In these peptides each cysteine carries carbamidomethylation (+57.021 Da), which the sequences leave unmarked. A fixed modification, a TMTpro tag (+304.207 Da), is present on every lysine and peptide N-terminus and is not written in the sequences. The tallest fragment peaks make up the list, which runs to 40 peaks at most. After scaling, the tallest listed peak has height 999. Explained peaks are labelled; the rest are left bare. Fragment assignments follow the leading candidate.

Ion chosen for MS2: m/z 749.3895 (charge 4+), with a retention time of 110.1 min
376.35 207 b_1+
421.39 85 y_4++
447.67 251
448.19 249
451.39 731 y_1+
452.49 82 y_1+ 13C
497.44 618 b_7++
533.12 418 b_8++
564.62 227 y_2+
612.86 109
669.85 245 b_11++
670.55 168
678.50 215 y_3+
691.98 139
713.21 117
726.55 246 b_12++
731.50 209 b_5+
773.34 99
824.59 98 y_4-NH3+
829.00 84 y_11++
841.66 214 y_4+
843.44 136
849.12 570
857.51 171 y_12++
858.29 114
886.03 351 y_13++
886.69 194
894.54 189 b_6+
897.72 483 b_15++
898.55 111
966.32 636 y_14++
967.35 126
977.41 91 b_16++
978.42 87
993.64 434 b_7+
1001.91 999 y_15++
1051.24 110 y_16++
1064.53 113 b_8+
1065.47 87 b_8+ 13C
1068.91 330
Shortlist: {"APSGNYVACGGLDNICSIYNLK": 0.99}
Modified residues: only the fixed ones
Monoisotopic mass: 2993.5236 Da
Bond coverage: 15 of 21
Measured neutral mass: 2993.529 Da
Stretches of unproven order: P2-N5, D13-I15, S17-I18

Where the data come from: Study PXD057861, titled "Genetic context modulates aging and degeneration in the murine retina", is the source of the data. Biological source: Mus musculus. Half retinas extracted in methanol:acetonitrile:water, protein pellets resolubilized, reduced, alkylated, trypsin digested, C18 cleaned, TMTpro 16-plex labelled with pooled carrier; nanoLC 180 min on Orbitrap Eclipse with FAIMS, SPS MS3 real-time search, positive mode. The sample: material: retina; mixed conditions: nine mouse strains at 4, 12 and 18 months, both sexes, plus pooled carrier channel. enzyme=trypsin. Instrument: Orbitrap Eclipse (fragmentation by CID). The fragment scans are low resolution (about ±0.5 m/z).